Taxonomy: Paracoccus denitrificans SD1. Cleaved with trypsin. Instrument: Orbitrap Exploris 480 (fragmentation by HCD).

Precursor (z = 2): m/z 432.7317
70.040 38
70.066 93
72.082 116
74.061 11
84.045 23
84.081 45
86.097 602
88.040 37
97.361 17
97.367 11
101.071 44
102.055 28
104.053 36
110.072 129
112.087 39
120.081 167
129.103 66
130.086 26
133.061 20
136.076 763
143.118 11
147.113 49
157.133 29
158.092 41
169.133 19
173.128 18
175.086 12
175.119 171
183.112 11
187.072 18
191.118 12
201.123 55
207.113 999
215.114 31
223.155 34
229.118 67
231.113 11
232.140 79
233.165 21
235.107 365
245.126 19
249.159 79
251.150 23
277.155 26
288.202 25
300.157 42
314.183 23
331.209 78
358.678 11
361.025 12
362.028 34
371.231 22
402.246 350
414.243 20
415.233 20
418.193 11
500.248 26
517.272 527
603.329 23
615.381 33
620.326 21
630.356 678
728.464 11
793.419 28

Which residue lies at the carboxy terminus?
Arginine, i.e. R.

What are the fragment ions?
y1 +R at 175.12, y2 +G at 232.14, y3 +V at 331.21, y4 +A at 402.25, y5 +D at 517.27, y6 +L at 630.36, y7 +Y at 793.42, b2 +AY at 235.11, y1-NH3 at 158.09, y2-NH3 at 215.11, y3-NH3 at 314.18, y5-NH3 at 500.25, a2 at 207.11, DA internal at 187.07, LD-CO internal at 201.12, LD internal at 229.12, YL-CO internal at 249.16, YL internal at 277.16, LDA internal at 300.16, imm V at 72.08, imm L/I at 86.10, imm D at 88.04, imm R-NH3 at 112.09, imm Y at 136.08

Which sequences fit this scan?
- AYLDAVGR: confident

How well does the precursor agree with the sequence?
m/z (calc) = 432.7323; error = -1.5 ppm.

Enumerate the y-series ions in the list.
y1, y2, y3, y4, y5, y6 and y7.